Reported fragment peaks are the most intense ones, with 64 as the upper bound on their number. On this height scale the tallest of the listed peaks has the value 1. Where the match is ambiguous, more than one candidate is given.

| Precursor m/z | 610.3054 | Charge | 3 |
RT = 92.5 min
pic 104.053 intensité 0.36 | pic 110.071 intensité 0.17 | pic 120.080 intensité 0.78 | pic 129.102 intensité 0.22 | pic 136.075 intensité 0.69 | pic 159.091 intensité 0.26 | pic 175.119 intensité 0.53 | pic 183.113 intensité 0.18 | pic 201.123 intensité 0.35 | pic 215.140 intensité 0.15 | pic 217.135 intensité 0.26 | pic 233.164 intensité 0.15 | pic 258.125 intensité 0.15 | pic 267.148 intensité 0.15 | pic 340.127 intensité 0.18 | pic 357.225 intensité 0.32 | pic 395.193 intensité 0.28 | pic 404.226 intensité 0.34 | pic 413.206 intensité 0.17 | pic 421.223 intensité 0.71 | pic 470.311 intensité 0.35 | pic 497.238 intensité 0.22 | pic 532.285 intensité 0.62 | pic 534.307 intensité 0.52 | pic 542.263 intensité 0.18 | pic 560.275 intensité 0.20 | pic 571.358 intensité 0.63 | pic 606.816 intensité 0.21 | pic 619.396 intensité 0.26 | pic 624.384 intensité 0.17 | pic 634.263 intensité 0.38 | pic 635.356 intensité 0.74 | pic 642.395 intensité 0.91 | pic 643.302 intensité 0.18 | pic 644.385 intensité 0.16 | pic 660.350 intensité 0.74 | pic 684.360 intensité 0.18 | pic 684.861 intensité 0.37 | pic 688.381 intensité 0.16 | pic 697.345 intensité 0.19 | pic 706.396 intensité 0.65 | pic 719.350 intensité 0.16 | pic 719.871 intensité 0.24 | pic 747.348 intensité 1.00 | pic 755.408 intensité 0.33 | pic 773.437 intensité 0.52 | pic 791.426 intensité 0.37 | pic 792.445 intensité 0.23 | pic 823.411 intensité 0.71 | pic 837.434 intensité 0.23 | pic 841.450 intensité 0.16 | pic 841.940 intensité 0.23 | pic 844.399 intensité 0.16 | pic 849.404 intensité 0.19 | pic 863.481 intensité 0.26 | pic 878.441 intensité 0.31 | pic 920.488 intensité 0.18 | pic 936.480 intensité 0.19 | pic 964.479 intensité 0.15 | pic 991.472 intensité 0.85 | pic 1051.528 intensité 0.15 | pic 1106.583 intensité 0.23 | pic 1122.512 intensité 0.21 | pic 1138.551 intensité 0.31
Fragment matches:
ion	m/z
y1 +R	175.119
y3 +TQ	404.226
y4 +Q	532.285
y5 +Q	660.350
y6 +Y	823.411
y7 +L	936.480
y8 +D	1051.528
y9 +S	1138.551
b4-H2O	413.206
b5-H2O	560.275
a2	201.123
imm. F	120.080
imm. Y	136.075
ID: EVTTFLSDLYQQTQR
Est. probability: 0.99
PTMs: none | Monoisotopic mass: 1827.9003 Da | Error: -3.2 ppm | Explained intensity: 27% | Backbone bonds with an ion: 8 of 14 | Protein's organism: Toxoplasma gondii | Observed mass: 1827.894 Da | Residues the ladder does not order: E1-L6, T13-Q14
Probable second peptide in the scan: FFSHDLPFMATLVM[Oxidation]R, 3+, precursor 609.97. Ions: y3 421.223, y4 534.307, b5 634.263, y5 635.356, y6 706.396, b6 747.348, y7 837.434, b7 844.399, b8 991.472, b9 1122.512

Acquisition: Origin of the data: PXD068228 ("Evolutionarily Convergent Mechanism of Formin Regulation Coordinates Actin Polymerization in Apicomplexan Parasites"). Species: Toxoplasma gondii ME49. Recorded for this sample: strain: ME49; extract: in-gel tryptic digest. Digestion: trypsin. Spectra from Orbitrap Eclipse.